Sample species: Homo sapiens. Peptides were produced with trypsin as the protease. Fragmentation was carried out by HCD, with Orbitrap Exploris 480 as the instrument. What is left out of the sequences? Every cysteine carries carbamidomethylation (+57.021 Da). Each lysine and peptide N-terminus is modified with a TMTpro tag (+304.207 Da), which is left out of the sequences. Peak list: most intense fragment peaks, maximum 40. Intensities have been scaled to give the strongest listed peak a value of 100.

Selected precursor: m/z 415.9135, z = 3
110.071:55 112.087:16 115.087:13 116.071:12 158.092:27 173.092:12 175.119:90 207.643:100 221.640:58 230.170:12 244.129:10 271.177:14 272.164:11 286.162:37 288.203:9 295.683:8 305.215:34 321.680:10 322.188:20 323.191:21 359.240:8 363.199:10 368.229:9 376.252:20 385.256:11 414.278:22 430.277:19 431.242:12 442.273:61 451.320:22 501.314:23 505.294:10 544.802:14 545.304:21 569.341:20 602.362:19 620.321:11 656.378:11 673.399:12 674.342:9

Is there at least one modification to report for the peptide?
No modifications to list.

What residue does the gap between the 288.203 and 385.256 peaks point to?
Peak-to-peak difference 97.053; matches proline (P), residue mass 97.053.

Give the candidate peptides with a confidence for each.
ERSPSPLR [99%]

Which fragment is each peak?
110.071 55 ?
112.087 16 imm(R-NH3)
115.087 13 ?
116.071 12 ?
158.092 27 y1-NH3
173.092 12 ?
175.119 90 y1
207.643 100 ?
221.640 58 ?
230.170 12 ?
244.129 10 ?
271.177 14 y2-NH3
272.164 11 ?
286.162 37 ?
288.203 9 y2
295.683 8 b2++
305.215 34 tag ion
321.680 10 ?
322.188 20 ?
323.191 21 ?
359.240 8 ?
363.199 10 ?
368.229 9 y3-NH3
376.252 20 ?
385.256 11 y3
414.278 22 ?
430.277 19 ?
431.242 12 b5++
442.273 61 ?
451.320 22 ?
501.314 23 ?
505.294 10 ?
544.802 14 ?
545.304 21 ?
569.341 20 y5
602.362 19 ?
620.321 11 ?
656.378 11 y6
673.399 12 ?
674.342 9 ?

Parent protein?
Calcium-regulated heat-stable protein 1 (CARHSP1, Q9Y2V2), residues 28 to 35.